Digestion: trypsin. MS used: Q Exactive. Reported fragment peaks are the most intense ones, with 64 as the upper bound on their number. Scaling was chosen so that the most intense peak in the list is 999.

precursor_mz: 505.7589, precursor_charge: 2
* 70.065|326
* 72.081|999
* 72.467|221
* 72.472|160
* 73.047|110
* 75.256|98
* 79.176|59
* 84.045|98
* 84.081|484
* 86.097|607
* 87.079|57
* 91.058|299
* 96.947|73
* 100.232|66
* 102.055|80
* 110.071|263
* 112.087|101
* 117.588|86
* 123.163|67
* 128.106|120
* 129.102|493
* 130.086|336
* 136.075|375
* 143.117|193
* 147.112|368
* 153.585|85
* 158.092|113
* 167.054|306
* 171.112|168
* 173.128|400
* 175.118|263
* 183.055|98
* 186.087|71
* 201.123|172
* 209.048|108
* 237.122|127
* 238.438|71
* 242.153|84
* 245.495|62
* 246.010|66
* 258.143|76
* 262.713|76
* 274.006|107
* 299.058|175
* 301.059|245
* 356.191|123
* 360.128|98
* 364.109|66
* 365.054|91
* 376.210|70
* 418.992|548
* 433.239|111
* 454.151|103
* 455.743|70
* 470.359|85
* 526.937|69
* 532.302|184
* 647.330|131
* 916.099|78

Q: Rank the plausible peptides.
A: VTYDVGGTAK
Probability: 0.99

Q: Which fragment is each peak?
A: 72.081 is imm(V), 84.081 is imm(K-NH3), 129.102 is y1-H2O, 130.086 is y1-NH3, 136.075 is imm(Y), 147.112 is y1, 173.128 is a2, 201.123 is b2, 258.143 is y6-NH3++, 376.210 is y4, 433.239 is y5, 532.302 is y6, 647.330 is y7

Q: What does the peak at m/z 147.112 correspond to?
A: The peak at m/z 147.112 is y1: the last residue (K), charge 1+.

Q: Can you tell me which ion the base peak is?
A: It is imm(V) at m/z 72.081: the immonium ion of valine.